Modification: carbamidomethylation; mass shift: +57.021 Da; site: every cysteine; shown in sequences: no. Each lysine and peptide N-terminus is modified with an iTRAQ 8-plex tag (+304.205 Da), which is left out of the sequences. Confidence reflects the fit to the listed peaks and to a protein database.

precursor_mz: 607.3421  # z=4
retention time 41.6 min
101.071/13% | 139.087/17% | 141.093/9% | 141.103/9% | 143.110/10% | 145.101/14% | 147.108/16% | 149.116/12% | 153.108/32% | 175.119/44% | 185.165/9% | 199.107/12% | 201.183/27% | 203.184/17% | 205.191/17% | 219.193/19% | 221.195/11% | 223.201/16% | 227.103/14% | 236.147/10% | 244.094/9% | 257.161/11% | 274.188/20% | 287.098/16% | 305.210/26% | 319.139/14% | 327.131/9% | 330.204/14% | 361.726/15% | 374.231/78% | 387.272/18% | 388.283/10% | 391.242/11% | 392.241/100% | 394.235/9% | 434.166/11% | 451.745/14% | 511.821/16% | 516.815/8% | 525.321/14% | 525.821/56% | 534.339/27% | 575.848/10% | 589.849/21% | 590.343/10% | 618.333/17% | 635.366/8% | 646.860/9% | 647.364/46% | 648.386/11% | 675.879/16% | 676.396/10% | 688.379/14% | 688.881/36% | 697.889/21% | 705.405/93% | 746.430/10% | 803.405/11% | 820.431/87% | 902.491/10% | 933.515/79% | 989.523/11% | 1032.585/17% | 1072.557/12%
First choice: SPEKQDTVLDGNFIVR
Posterior probability: 99%
Chemical formula: C93[13C]14H176N28[15N]2O33
Share of listed intensity explained: 61%
Measured neutral mass: 2425.339 Da
Assigned peaks: 175.12 -> y1, 274.19 -> y2, 387.27 -> y3, 534.34 -> y4, 648.39 -> y5, 705.41 -> y6, 820.43 -> y7, 933.52 -> y8, 1032.59 -> y9, 392.24 -> b1, 618.33 -> b3, 525.82 -> b4²⁺, 589.85 -> b5²⁺, 647.36 -> b6²⁺, 697.89 -> b7²⁺, 257.16 -> y2-NH3, 688.38 -> y6-NH3, 803.41 -> y7-NH3, 516.82 -> b4-H2O²⁺, 688.88 -> b7-H2O²⁺, 590.34 -> a3, 199.11 -> int(PE-CO), 227.10 -> int(PE), 244.09 -> int(QD), 287.10 -> int(DGN), 319.14 -> int(GNF), 434.17 -> int(DGNF), 676.40 -> int(KQD), 902.49 -> int(PEKQD), 101.07 -> imm(Q)

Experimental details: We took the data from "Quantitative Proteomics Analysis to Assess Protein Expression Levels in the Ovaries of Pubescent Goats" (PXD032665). The sample was taken from Capra hircus. Digestion of the proteins employed trypsin. What were the spectra measured on? Q Exactive HF.